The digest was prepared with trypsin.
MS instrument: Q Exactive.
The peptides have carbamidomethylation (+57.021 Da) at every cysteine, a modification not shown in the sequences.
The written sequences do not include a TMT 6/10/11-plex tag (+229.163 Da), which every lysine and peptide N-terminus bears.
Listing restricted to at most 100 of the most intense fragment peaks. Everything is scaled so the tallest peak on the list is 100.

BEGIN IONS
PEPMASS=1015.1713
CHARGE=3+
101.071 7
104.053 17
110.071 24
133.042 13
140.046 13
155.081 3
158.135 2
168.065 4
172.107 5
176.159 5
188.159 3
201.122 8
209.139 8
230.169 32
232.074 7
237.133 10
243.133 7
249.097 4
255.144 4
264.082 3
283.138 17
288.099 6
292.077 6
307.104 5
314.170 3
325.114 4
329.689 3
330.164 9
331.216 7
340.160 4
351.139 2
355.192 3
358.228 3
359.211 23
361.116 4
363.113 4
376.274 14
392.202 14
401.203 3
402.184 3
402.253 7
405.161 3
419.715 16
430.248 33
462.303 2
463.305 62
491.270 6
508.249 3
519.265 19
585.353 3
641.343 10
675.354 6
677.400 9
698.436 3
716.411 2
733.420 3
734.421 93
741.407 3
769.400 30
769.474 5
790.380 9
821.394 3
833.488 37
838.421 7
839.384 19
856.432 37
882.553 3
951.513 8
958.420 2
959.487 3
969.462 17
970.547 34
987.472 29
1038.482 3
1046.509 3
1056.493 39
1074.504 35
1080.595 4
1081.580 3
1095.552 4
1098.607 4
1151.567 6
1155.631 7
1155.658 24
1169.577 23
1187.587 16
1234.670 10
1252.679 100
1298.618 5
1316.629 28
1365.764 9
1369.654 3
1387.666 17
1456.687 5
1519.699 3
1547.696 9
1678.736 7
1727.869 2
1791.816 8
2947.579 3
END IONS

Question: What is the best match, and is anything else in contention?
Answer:
1. EAPNQSMSLEACMLPGQHVGVDSK	very strong

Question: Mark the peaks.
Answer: 101.071 -> immonium Q; 104.053 -> immonium M; 110.071 -> immonium H; 133.042 -> immonium C(cam); 155.081 -> PG internal; 201.122 -> SL internal; 209.139 -> HV-CO internal; 230.169 -> cleaved tag; 232.074 -> AC internal; 237.133 -> HV internal; 243.133 -> LE internal; 264.082 -> CM-CO internal; 283.138 -> APN internal; 292.077 -> CM internal; 314.170 -> LEA internal; 330.164 -> SLE internal; 331.216 -> a1; 340.160 -> PNQ internal; 359.211 -> b1; 361.116 -> EAC internal; 363.113 -> ACM internal; 376.274 -> y1; 401.203 -> SLEA internal; 402.253 -> a2; 405.161 -> CML internal; 430.248 -> b2; 463.305 -> y2; 519.265 -> PGQHV internal; 641.343 -> b4; 677.400 -> y4; 716.411 -> y5-H2O; 734.421 -> y5; 741.407 -> a5; 769.400 -> b5; 833.488 -> y6; 838.421 -> b6-H2O; 856.432 -> b6; 969.462 -> b7-H2O; 970.547 -> y7; 987.472 -> b7; 1046.509 -> a8; 1056.493 -> b8-H2O; 1074.504 -> b8; 1080.595 -> y8-H2O; 1081.580 -> y8-NH3; 1098.607 -> y8; 1155.631 -> y9; 1169.577 -> b9-H2O; 1187.587 -> b9; 1234.670 -> y10-H2O; 1252.679 -> y10; 1298.618 -> b10-H2O; 1316.629 -> b10; 1365.764 -> y11; 1369.654 -> b11-H2O; 1387.666 -> b11; 1519.699 -> a12; 1547.696 -> b12; 1678.736 -> b13; 1727.869 -> y14; 1791.816 -> b14

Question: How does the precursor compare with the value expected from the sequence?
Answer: Expected m/z 1015.1732; deviation -1.9 ppm.

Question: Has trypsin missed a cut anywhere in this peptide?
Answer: Count: 0.